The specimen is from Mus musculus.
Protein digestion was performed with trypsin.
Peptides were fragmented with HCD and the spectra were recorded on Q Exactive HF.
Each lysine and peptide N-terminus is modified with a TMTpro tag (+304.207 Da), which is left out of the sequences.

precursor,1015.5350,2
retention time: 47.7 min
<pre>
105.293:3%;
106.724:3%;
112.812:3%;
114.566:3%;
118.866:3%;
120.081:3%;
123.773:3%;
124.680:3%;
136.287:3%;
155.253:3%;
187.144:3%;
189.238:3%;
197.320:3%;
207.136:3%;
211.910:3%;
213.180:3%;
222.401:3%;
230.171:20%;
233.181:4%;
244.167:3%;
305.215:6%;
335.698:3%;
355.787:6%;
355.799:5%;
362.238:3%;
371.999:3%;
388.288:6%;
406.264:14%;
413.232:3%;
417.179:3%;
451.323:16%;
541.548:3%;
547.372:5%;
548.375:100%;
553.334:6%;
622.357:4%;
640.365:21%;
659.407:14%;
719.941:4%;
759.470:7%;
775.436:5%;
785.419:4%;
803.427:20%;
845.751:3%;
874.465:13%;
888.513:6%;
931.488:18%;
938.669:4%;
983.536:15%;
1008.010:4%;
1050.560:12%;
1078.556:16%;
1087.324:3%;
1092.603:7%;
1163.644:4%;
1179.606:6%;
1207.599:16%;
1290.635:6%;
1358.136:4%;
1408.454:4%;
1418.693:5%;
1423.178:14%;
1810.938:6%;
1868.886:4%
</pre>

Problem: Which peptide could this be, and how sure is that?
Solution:
  TFSYAGFEM(ox)QPK: 99%

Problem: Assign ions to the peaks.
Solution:
  120.081 imm. F
  305.215 tag ion
  406.264 b1
  451.323 y1
  548.375 y2
  553.334 b2
  622.357 b3-H2O
  640.365 b3
  659.407 y3-NH3
  759.470 y4-CH4SO
  775.436 a4
  785.419 b4-H2O
  803.427 b4
  874.465 b5
  888.513 y5-CH4SO
  931.488 b6
  983.536 precursor-CH4SO^2+
  1050.560 a7
  1078.556 b7
  1092.603 y7-CH4SO
  1163.644 y8-CH4SO
  1179.606 a8
  1207.599 b8
  1290.635 b9-CH4SO
  1418.693 b10-CH4SO

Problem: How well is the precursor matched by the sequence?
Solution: Calculated m/z: 1015.5311; error: +3.9 ppm.